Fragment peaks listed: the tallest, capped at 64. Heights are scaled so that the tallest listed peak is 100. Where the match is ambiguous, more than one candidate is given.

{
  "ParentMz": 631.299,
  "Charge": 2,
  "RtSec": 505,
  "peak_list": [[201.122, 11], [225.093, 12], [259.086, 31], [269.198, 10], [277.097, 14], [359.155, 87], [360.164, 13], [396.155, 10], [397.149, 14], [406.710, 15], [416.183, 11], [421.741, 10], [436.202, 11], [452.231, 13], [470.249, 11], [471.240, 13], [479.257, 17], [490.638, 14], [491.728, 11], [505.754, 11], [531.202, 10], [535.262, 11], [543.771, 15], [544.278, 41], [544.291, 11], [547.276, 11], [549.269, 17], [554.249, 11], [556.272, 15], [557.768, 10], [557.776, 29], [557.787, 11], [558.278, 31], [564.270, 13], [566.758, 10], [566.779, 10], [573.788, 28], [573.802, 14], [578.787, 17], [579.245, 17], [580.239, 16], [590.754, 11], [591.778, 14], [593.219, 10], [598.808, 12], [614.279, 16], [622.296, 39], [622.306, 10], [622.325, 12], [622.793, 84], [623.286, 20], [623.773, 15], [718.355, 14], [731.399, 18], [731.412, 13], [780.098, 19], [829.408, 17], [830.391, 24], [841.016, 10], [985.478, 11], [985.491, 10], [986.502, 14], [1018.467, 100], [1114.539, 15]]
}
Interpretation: DKDGDGKIGVEE - 99%
Molecular formula: C51H84N14O23 | Calculated monoisotopic mass: 1260.5834 Da | Cleavages seen: 8 of 11 | Residues whose order the peaks leave open: G6-I8, G9-V10
Labelled peaks:
359.16,b3
416.18,b4
452.23,y9^2
531.20,b5
549.27,b11-17^2
557.78,b11^2
558.28,b11^2 isotope
573.79,y11^2
622.30,p-18^2
622.79,p-17^2
731.40,y7
829.41,b8
985.49,b10
1018.47,y10
1114.54,b11

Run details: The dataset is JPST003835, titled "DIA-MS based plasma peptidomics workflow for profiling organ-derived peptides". In terms of species, the sample is from Mus musculus. Conditions of this sample: material: muscle; extract: endogenous peptide extract. The peptides were analyzed without enzymatic digestion. Recorded on timsTOF HT.